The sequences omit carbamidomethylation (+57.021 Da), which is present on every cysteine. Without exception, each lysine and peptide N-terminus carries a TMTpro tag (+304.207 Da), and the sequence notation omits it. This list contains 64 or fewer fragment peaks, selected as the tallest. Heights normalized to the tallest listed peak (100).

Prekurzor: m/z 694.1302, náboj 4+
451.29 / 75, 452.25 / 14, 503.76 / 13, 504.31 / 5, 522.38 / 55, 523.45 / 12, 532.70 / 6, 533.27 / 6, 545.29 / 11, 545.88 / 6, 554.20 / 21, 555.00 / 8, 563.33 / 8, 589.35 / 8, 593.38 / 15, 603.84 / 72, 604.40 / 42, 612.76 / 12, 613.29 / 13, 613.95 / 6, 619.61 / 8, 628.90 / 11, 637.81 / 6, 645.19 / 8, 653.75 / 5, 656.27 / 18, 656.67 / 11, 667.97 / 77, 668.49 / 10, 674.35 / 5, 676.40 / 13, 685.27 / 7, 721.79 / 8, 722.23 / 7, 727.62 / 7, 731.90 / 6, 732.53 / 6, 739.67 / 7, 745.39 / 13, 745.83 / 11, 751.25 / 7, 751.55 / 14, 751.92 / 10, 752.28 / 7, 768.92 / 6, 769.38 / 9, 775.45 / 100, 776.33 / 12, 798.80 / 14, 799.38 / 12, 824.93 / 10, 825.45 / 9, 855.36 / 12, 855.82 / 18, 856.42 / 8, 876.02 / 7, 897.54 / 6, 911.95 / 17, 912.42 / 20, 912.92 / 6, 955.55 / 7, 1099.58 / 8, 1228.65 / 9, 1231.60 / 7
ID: SVSDETTTVSDGILLSEAAAAK 90%
Chemical formula: C106[13C]14H203N25[15N]4O44 | Theoretical neutral mass: 2772.4890 Da | Precursor error: +1.0 ppm | Share of listed intensity explained: 37% | Cleavages seen: 11 of 21 | Measured neutral mass: 2772.492 Da | Order taken from the database: S1-T8, G12-I13, E17-A19
Assignments: y1+ 451.29, y1+ isotope 452.25, y2-H2O+ 504.31, y2+ 522.38, y2+ isotope 523.45, y9++ 589.35, y3+ 593.38, y11++ 674.35, y12++ 731.90, y13++ 775.45, b13++ 798.80, y14++ 824.93, b14++ 855.82, b15++ 912.42, b16++ 955.55

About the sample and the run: Biological source: Streptomyces formicae. The peptides result from digestion with trypsin. The measurements used Orbitrap Eclipse as the mass spectrometer and CID for fragmentation. The fragment scans are low resolution (about ±0.5 m/z).